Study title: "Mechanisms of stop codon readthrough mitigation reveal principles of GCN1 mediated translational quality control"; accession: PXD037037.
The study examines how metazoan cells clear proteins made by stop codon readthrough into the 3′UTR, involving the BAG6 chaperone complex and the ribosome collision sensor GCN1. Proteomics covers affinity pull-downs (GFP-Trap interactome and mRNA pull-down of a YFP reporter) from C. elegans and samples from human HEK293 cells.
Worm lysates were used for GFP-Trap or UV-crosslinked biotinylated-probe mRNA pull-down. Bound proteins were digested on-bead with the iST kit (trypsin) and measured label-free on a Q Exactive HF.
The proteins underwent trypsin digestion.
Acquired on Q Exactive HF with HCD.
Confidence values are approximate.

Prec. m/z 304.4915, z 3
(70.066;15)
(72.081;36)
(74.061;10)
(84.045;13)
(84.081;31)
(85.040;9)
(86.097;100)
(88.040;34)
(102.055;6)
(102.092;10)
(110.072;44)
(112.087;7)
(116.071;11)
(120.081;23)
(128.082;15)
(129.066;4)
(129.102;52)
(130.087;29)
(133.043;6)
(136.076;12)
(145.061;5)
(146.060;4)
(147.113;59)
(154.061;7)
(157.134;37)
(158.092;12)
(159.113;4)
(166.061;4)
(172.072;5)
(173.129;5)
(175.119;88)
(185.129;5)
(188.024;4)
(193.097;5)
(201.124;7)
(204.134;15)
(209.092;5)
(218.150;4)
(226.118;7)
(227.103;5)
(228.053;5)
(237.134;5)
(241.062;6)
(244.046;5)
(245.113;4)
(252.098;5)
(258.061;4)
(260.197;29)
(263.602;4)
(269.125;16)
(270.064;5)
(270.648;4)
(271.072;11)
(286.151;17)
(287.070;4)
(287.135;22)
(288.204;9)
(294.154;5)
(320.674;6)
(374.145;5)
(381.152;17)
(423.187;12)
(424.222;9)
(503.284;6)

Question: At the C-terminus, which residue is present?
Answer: K (lysine).

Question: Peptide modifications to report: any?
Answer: Modifications to report: none.

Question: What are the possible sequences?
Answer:
#1 DGVHAGDIK (prob. 0.98)

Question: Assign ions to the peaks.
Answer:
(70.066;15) ?
(72.081;36) Imm-V
(74.061;10) y1^2+
(84.045;13) ?
(84.081;31) Imm-K-NH3
(85.040;9) ?
(86.097;100) Imm-L/I
(88.040;34) a1
(102.055;6) ?
(102.092;10) ?
(110.072;44) Imm-H
(112.087;7) ?
(116.071;11) ?
(120.081;23) ?
(128.082;15) ?
(129.066;4) ?
(129.102;52) y1-H2O
(130.087;29) y1-NH3
(133.043;6) ?
(136.076;12) ?
(145.061;5) a2
(146.060;4) ?
(147.113;59) y1
(154.061;7) ?
(157.134;37) ?
(158.092;12) ?
(159.113;4) ?
(166.061;4) ?
(172.072;5) ?
(173.129;5) ?
(175.119;88) ?
(185.129;5) ?
(188.024;4) ?
(193.097;5) ?
(201.124;7) ?
(204.134;15) ?
(209.092;5) ?
(218.150;4) ?
(226.118;7) ?
(227.103;5) ?
(228.053;5) ?
(237.134;5) ?
(241.062;6) ?
(244.046;5) ?
(245.113;4) ?
(252.098;5) ?
(258.061;4) ?
(260.197;29) y2
(263.602;4) ?
(269.125;16) b6^2+
(270.064;5) ?
(270.648;4) ?
(271.072;11) ?
(286.151;17) ?
(287.070;4) ?
(287.135;22) ?
(288.204;9) ?
(294.154;5) internal GVH
(320.674;6) y6^2+
(374.145;5) ?
(381.152;17) internal HAGD
(423.187;12) ?
(424.222;9) ?
(503.284;6) y5

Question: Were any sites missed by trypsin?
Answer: Missed sites: 0.

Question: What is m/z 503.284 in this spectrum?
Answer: The peak at m/z 503.284 is assigned to y5, which represents the last 5 residues (AGDIK), charge 1+.